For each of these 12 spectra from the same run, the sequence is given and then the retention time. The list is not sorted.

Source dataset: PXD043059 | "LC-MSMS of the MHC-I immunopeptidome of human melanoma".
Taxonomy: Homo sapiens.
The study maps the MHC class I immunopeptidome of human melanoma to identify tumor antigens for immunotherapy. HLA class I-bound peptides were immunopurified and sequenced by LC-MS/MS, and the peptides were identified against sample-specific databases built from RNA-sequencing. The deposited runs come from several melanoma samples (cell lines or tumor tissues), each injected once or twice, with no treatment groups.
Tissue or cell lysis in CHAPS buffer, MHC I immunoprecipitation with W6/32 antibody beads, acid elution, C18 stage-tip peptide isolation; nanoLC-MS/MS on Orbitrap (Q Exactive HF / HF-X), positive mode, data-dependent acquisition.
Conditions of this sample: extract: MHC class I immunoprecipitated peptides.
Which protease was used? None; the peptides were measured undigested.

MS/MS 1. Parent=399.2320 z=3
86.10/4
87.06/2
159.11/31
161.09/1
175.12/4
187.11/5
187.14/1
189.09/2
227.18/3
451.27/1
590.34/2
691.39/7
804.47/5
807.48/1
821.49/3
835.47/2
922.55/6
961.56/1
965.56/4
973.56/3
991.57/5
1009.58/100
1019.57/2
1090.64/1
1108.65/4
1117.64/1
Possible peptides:
#1 SVSTITRIYR	0.99
Peaks accounted for:
y1: 175.12
y3: 451.27
y6: 821.49
y7: 922.55
y8: 1009.58
y9: 1108.65
b2: 187.11
y4-NH3: 590.34
y5-NH3: 691.39
y6-NH3: 804.47
y8-H2O: 991.57
y9-H2O: 1090.64
a2: 159.11
ST-CO internal: 161.09
ST internal: 189.09
Imm-L/I: 86.10
Recorded at 45.9 min

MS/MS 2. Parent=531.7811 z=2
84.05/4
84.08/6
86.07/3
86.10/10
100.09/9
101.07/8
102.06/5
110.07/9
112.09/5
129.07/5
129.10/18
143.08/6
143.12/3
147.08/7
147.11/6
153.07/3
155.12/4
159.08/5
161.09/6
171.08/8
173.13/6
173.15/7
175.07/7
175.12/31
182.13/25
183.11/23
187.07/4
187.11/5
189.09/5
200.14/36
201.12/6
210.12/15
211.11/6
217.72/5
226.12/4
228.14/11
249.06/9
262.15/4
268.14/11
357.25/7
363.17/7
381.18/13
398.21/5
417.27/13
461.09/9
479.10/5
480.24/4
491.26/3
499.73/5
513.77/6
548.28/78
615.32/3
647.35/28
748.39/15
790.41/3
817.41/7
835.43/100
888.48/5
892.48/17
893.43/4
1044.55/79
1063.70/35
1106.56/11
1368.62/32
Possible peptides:
#1 QVSTVGQTSR	0.99
Peaks accounted for:
y1: 175.12
y2: 262.15
y4: 491.26
y5: 548.28
y6: 647.35
y7: 748.39
y8: 835.43
b2: 228.14
y8-H2O: 817.41
b2-H2O: 210.12
b2-NH3: 211.11
b4-H2O: 398.21
a1: 101.07
a2: 200.14
ST-CO internal: 161.09
ST-H2O internal: 171.08
TV-CO internal: 173.13
TV-H2O internal: 183.11
VS internal: 187.11
ST internal: 189.09
TV internal: 201.12
Imm-Q-NH3: 84.05
Imm-R-NH3: 112.09
Recorded at 21.1 min

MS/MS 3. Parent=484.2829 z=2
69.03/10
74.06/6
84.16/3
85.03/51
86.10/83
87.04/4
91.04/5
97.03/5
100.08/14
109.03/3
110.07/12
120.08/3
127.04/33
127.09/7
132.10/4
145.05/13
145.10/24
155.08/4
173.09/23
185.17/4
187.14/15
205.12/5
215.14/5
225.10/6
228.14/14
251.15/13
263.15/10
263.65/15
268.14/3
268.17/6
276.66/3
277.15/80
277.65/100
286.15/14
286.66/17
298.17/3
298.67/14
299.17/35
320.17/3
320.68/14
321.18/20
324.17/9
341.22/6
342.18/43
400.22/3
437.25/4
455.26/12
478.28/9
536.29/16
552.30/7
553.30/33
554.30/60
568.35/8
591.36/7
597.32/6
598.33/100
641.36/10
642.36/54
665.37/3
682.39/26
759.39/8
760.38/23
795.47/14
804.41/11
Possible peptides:
#1 ATLNIIHSV	0.99
Peaks accounted for:
y2: 205.12
y3: 342.18
y4: 455.26
y4++: 228.14
y5: 568.35
y6: 682.39
y7: 795.47
b2: 173.09
b4: 400.22
y1-H2O: 100.08
y3-H2O: 324.17
y4-H2O: 437.25
y6-NH3: 665.37
b2-H2O: 155.08
b3-H2O: 268.17
a2: 145.10
LNI internal: 341.22
NIIH internal: 478.28
Imm-T: 74.06
Imm-L/I: 86.10
Imm-H: 110.07
Recorded at 66.8 min

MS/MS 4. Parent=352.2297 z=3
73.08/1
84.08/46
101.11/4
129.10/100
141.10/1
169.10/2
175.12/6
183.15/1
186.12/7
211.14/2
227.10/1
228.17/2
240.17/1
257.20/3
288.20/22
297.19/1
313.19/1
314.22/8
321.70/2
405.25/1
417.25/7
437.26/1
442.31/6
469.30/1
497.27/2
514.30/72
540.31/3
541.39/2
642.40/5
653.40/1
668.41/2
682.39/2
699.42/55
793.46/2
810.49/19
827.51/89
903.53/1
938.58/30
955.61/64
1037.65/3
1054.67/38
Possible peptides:
#1 VKKGKPELR	0.99
Peaks accounted for:
y1: 175.12
y2: 288.20
y3: 417.25
y4: 514.30
y5: 642.40
y5++: 321.70
y6: 699.42
y7: 827.51
y8: 955.61
b2: 228.17
b5: 541.39
y4-NH3: 497.27
y5-NH3++: 313.19
y6-NH3: 682.39
y7-H2O++: 405.25
y8-NH3: 938.58
y8-H2O++: 469.30
b2-NH3: 211.14
parent: 1054.67
KG internal: 186.12
PE internal: 227.10
KK internal: 257.20
KKG internal: 314.22
KKGK internal: 442.31
Imm-K-NH3: 84.08
Imm-K: 101.11
Recorded at 13.9 min

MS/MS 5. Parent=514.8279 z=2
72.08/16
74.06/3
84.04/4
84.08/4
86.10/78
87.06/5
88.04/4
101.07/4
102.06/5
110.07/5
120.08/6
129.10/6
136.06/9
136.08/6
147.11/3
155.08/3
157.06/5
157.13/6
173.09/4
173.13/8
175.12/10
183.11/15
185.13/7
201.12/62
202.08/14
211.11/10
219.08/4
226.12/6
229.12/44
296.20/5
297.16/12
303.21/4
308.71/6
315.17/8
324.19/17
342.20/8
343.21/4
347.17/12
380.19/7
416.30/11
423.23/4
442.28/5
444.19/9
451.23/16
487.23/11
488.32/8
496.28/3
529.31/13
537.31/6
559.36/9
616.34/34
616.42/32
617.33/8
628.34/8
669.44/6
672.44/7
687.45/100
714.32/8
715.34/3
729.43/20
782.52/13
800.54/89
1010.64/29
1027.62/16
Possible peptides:
#1 EVIATVIRK	0.98
Peaks accounted for:
y1: 147.11
y2: 303.21
y3: 416.30
y5: 616.42
y5++: 308.71
y6: 687.45
y7: 800.54
b2: 229.12
b3: 342.20
y1-H2O: 129.10
y6-H2O: 669.44
y7-H2O: 782.52
b2-H2O: 211.11
b3-H2O: 324.19
b5-H2O: 496.28
a1: 102.06
a2: 201.12
AT-H2O internal: 155.08
IA-CO internal: 157.13
AT internal: 173.09
IA internal: 185.13
Imm-V: 72.08
Imm-T: 74.06
Imm-E-H2O: 84.04
Imm-K-NH3: 84.08
Imm-L/I: 86.10
Recorded at 44.0 min

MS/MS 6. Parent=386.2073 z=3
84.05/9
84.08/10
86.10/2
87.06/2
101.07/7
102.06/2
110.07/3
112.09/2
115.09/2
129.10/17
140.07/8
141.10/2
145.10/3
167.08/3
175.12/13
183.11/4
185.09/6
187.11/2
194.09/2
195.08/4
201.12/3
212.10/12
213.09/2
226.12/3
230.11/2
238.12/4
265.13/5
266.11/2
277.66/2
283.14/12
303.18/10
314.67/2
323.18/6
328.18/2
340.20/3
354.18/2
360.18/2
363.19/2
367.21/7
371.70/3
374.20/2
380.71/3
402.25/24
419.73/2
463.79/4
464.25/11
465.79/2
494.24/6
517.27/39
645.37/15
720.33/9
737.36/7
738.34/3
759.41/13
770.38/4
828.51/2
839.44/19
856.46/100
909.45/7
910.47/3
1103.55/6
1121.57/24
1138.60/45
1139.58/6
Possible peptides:
#1 QTAPNKDVQR	0.99
Peaks accounted for:
y1: 175.12
y3: 402.25
y4: 517.27
y5: 645.37
y6: 759.41
y7: 856.46
y8++: 464.25
b2: 230.11
y5-NH3++: 314.67
y6-NH3++: 371.70
y7-NH3: 839.44
y7-H2O++: 419.73
y8-NH3: 910.47
b2-H2O: 212.10
b2-NH3: 213.09
b3-H2O: 283.14
b5-H2O: 494.24
b7-H2O: 737.36
b7-NH3: 738.34
a1: 101.07
PNK internal: 340.20
Imm-Q-NH3: 84.05
Imm-K-NH3: 84.08
Imm-N: 87.06
Imm-R-NH3: 112.09
Recorded at 15.4 min

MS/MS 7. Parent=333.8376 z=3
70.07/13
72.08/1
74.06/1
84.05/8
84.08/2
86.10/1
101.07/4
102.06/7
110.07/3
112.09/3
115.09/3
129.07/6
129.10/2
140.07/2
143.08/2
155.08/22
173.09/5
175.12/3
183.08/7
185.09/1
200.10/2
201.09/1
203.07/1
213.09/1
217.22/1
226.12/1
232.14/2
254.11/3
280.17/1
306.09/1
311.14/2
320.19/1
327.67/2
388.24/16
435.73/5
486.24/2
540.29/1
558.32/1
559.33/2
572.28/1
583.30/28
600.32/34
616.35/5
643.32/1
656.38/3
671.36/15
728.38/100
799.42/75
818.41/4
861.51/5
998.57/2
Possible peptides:
#1 EAAGAPDRGR	0.99
Peaks accounted for:
y1: 175.12
y2: 232.14
y3: 388.24
y5: 600.32
y6: 671.36
y7: 728.38
y8: 799.42
y9++: 435.73
b2: 201.09
y4-NH3: 486.24
y5-NH3: 583.30
y6-NH3++: 327.67
b2-H2O: 183.08
b3-H2O: 254.11
b4-H2O: 311.14
a1: 102.06
a2: 173.09
AG-CO internal: 101.07
AA-CO internal: 115.09
AG internal: 129.07
AA internal: 143.08
PD-CO internal: 185.09
AAG internal: 200.10
PD internal: 213.09
GAP internal: 226.12
Imm-P: 70.07
Imm-E-H2O: 84.05
Imm-R-NH3: 112.09
Recorded at 13.7 min

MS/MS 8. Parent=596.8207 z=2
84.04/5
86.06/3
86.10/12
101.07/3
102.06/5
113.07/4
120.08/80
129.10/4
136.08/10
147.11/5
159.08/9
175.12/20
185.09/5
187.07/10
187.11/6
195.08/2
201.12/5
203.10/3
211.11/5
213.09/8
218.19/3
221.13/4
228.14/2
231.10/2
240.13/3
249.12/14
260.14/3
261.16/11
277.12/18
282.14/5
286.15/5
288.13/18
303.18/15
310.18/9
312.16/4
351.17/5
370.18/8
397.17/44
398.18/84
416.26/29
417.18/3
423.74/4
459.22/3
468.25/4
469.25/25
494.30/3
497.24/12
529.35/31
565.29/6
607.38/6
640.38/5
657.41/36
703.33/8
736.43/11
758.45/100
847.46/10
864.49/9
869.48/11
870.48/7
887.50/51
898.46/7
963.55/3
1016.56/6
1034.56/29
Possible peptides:
#1 GTFETQILQR	0.99
Peaks accounted for:
y1: 175.12
y2: 303.18
y3: 416.26
y4: 529.35
y5: 657.41
y6: 758.45
y7: 887.50
y8: 1034.56
b2: 159.08
y2-NH3: 286.15
y5-NH3: 640.38
y7-H2O: 869.48
y7-NH3: 870.48
y8-H2O: 1016.56
b3-H2O: 288.13
b4-H2O: 417.18
TF-CO internal: 221.13
TF internal: 249.12
FE internal: 277.12
Imm-E-H2O: 84.04
Imm-L/I: 86.10
Imm-Q: 101.07
Imm-E: 102.06
Imm-F: 120.08
Likely co-fragmented peptide: ETVQELAIYK (2+, m/z 597.32): y1 147.11, b2 231.10, y2 310.18, y4 494.30, y5 607.38, y6 736.43, y7 864.49, y8 963.55
Recorded at 60.5 min

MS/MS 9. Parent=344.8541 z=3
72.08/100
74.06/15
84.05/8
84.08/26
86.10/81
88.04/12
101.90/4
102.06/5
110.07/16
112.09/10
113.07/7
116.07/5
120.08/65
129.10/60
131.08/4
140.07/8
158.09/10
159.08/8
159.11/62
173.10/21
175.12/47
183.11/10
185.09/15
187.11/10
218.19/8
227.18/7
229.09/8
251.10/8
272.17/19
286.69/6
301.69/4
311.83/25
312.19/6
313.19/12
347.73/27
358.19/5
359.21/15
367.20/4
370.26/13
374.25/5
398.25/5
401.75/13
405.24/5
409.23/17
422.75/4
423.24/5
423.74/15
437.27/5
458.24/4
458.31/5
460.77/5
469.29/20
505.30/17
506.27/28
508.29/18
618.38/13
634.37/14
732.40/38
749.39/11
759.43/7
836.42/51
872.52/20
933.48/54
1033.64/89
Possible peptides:
#1 VPSDKFSPR	0.99
Peaks accounted for:
y1: 175.12
y2: 272.17
y3: 359.21
y4: 506.27
y5: 634.37
y6: 749.39
y7: 836.42
y8: 933.48
y8+++: 311.83
y1-NH3: 158.09
y8-H2O++: 458.24
Imm-V: 72.08
Imm-K-NH3: 84.08
Imm-D: 88.04
Imm-R-NH3: 112.09
Imm-F: 120.08
Recorded at 31.3 min

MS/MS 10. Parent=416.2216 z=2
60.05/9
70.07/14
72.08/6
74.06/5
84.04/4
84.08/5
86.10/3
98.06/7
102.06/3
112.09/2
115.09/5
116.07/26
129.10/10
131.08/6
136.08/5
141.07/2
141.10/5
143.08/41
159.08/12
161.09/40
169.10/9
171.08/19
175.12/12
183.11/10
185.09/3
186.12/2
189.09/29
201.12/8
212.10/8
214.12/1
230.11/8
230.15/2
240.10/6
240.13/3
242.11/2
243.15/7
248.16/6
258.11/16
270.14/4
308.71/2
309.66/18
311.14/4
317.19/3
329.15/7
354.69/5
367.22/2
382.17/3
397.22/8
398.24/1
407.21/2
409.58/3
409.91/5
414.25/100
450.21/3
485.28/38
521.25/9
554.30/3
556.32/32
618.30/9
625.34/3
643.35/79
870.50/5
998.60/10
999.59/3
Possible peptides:
#1 STSAAPAAR	0.99
Peaks accounted for:
y1: 175.12
y3: 317.19
y4: 414.25
y5: 485.28
y5++: 243.15
y6: 556.32
y7: 643.35
b2: 189.09
y4-NH3: 397.22
y7-H2O: 625.34
b2-H2O: 171.08
b3-H2O: 258.11
b4-H2O: 329.15
a1: 60.05
a2: 161.09
parent-H2O++: 407.21
AA-CO internal: 115.09
SA-CO internal: 131.08
SA-H2O internal: 141.07
AP-CO internal: 141.10
AA internal: 143.08
SA internal: 159.08
AP internal: 169.10
SAA-H2O internal: 212.10
SAA internal: 230.11
AAP internal: 240.13
Imm-P: 70.07
Imm-T: 74.06
Imm-R-NH3: 112.09
Recorded at 15.4 min

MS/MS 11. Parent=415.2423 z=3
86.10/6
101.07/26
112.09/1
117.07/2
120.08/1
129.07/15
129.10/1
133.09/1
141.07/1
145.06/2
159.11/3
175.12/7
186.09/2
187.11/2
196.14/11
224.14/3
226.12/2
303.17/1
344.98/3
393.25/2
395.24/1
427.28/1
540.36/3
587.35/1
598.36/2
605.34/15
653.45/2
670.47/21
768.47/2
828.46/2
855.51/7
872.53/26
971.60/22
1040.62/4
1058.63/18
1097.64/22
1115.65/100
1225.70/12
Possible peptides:
#1 GAGSVSDIIRLR	0.99
Peaks accounted for:
y1: 175.12
y5: 670.47
y6++: 393.25
y7: 872.53
y8: 971.60
y9: 1058.63
y10: 1115.65
b2: 129.07
b3: 186.09
y3-NH3: 427.28
y4-NH3: 540.36
y5-NH3: 653.45
y6-NH3: 768.47
y7-NH3: 855.51
y9-H2O: 1040.62
y10-H2O: 1097.64
a2: 101.07
GS-CO internal: 117.07
GS internal: 145.06
SV-CO internal: 159.11
SV internal: 187.11
Imm-L/I: 86.10
Imm-R-NH3: 112.09
Recorded at 63.2 min

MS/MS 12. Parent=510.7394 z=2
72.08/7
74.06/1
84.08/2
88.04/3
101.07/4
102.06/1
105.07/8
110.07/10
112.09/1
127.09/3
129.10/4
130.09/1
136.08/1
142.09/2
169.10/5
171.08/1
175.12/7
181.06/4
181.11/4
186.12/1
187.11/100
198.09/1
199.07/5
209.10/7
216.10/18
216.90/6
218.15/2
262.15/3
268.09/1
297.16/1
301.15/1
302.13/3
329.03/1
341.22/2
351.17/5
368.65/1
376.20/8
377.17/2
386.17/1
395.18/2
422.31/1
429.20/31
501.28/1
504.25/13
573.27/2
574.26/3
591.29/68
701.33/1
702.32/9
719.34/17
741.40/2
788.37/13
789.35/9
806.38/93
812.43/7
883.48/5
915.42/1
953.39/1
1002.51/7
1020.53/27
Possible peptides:
#1 DVSQSQNSR	0.99
Peaks accounted for:
y1: 175.12
y2: 262.15
y3: 376.20
y4: 504.25
y5: 591.29
y6: 719.34
y7: 806.38
b3: 302.13
y5-H2O: 573.27
y5-NH3: 574.26
y6-H2O: 701.33
y6-NH3: 702.32
y6-H2O++: 351.17
y7-H2O: 788.37
y7-NH3: 789.35
y7-NH3++: 395.18
a1: 88.04
a2: 187.11
SQ-H2O internal: 198.09
SQ internal: 216.10
Imm-V: 72.08
Imm-Q: 101.07
Imm-R-NH3: 112.09
Recorded at 11.7 min